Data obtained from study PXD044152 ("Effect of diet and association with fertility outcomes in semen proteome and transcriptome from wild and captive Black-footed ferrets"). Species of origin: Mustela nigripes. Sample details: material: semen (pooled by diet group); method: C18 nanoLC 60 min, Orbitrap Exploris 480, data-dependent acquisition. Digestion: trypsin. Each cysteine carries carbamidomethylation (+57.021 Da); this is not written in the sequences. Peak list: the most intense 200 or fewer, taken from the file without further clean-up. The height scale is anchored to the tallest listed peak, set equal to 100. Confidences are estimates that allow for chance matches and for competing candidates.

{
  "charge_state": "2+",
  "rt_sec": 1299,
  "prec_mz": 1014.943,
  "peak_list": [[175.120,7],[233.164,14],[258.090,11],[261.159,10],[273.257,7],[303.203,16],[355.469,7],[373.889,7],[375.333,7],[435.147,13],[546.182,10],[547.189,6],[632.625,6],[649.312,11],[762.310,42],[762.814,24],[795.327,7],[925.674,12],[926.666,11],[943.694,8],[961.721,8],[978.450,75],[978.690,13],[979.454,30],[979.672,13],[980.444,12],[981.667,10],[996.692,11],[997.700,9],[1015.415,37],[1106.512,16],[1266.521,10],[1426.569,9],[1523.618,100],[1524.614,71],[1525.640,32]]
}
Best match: FLSSAPCCQPTMSCQVR
Certainty: 0.99
Modified residues: only the fixed ones
Formula: C82H133N25O27S4
Intensity explained: 64%
Backbone bonds with an ion: 8 of 16
Neutral mass: 2027.871 Da
Order not shown by the fragments: F1-L2, S3-A5, P10-M12, S13-V16
Peak identities: 1523.618 -> y12, 978.450 -> y8, 1524.614 -> y12 13C, 762.310 -> y12++, 979.454 -> y8 13C, 762.814 -> y12++ 13C, 1106.512 -> y9, 233.164 -> a2, 649.312 -> y5, 258.090 -> internal PC, 261.159 -> b2, 1266.521 -> y10, 546.182 -> internal PCCQ, 1426.569 -> y11, 175.120 -> y1, 547.189 -> internal PCCQ 13C